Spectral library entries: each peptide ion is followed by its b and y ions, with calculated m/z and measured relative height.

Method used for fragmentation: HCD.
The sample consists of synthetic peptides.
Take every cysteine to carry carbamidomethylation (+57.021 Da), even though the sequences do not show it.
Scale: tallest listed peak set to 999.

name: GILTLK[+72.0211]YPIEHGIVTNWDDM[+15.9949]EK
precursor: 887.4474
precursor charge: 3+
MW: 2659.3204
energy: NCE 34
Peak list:
147.113(215) = y1
171.113(999) = b2
276.155(203) = y2
284.197(601) = b3
385.245(510) = b4
423.191(350) = y3
498.329(67) = b5
538.218(375) = y4
653.245(263) = y5
730.827(248) = y12^2
795.349(73) = y13^2
839.324(233) = y6
900.417(807) = y15^2
953.367(261) = y7
981.949(512) = y16^2
1054.415(479) = y8
1082.007(323) = y17^2
1138.549(165) = y18^2
1153.483(542) = y9
1189.073(94) = y19^2
1323.589(448) = y11
1460.647(419) = y12
1589.690(169) = y13
1799.827(185) = y15

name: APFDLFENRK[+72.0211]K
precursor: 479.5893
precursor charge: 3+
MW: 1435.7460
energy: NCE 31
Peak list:
147.113(334) = y1
169.097(254) = b2
252.169(64) = y3^2
309.190(55) = y4^2
347.229(4) = y2
373.711(52) = y5^2
431.193(12) = b4
447.246(165) = y6^2
503.330(62) = y3
503.788(316) = y7^2
544.277(19) = b5
561.301(670) = y8^2
617.373(137) = y4
634.835(999) = y9^2
683.362(206) = y10^2
691.345(6) = b6
746.416(259) = y5
820.388(17) = b7
893.484(216) = y6
1006.568(84) = y7
1121.595(61) = y8
1268.663(21) = y9

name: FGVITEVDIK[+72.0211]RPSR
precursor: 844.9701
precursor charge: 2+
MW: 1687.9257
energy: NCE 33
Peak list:
175.119(547) = y1
205.097(490) = b2
304.166(999) = b3
359.204(722) = y3
417.250(118) = b4
472.270(122) = y7^2
515.305(124) = y4
518.297(68) = b5
521.804(405) = y8^2
636.849(114) = y10^2
647.340(112) = b6
693.391(242) = y11^2
715.421(88) = y5
742.925(107) = y12^2
746.408(83) = b7
771.436(134) = y13^2
828.505(846) = y6
861.435(341) = b8
943.532(129) = y7
1042.600(84) = y8
1171.643(123) = y9
1272.691(187) = y10
1330.737(116) = b11

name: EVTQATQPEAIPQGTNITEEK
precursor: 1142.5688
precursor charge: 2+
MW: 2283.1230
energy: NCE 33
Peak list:
147.113(84) = y1
229.118(99) = b2
458.225(73) = b4
506.246(67) = y4
529.262(108) = b5
733.373(61) = y6
891.442(155) = y8
1116.553(999) = y10
1229.637(50) = y11
1300.674(58) = y12
1526.770(373) = y14

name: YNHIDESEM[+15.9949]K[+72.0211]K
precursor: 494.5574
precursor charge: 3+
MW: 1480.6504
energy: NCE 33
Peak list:
147.113(999) = y1
312.157(208) = y4^2
322.145(113) = b5^2
347.229(546) = y2
355.673(92) = y5^2
415.172(563) = b3
494.264(638) = y3
623.307(247) = y4
643.283(435) = b5
710.339(232) = y5
772.326(131) = b6
839.382(89) = y6

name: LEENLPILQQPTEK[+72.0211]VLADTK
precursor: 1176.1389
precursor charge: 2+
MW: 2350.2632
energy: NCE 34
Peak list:
147.113(99) = y1
243.134(396) = b2
248.160(328) = y2
363.187(148) = y3
372.177(150) = b3
434.225(235) = y4
486.219(385) = b4
547.309(343) = y5
599.304(330) = b5
646.377(249) = y6
696.356(71) = b6
809.440(97) = b7
846.493(223) = y7
975.536(107) = y8
1173.636(999) = y10
1301.695(139) = y11
1429.753(89) = y12
1542.837(205) = y13
1752.974(484) = y15

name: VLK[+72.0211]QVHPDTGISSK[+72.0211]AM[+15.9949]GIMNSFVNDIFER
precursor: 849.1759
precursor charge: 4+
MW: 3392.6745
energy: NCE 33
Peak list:
175.119(208) = y1
213.160(186) = b2
304.162(76) = y2
413.276(202) = b3
451.230(343) = y3
541.334(92) = b4
564.314(388) = y4
569.309(35) = b15^3
574.309(83) = b10^2
618.321(40) = b16^3
630.851(56) = b11^2
637.328(74) = b17^3
640.403(78) = b5
674.367(131) = b12^2
679.341(172) = y5
717.883(61) = b13^2
777.462(234) = b6
793.384(751) = y6
817.941(93) = b14^2
853.460(155) = b15^2
892.452(696) = y7
926.977(51) = b16^2
955.488(118) = b17^2
989.541(52) = b8
1012.030(46) = b18^2
1039.521(500) = y8
1077.550(24) = b19^2
1090.589(36) = b9
1126.553(539) = y9
1147.611(154) = b10
1240.596(713) = y10
1260.695(324) = b11
1347.727(111) = b12
1371.636(999) = y11
1434.759(180) = b13
1484.720(38) = y12
1541.742(161) = y13
1634.875(52) = b14
1688.777(25) = y14
1705.912(52) = b15

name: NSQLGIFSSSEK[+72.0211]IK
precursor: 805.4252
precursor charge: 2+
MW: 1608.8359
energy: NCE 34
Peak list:
147.113(164) = y1
202.082(143) = b2
260.197(79) = y2
330.141(612) = b3
443.225(129) = b4
460.313(232) = y3
499.264(155) = y8^2
500.246(108) = b5
589.356(69) = y4
613.330(46) = b6
676.388(94) = y5
763.420(207) = y6
850.452(436) = y7
997.520(999) = y8
1110.604(186) = y9
1167.626(879) = y10
1280.710(362) = y11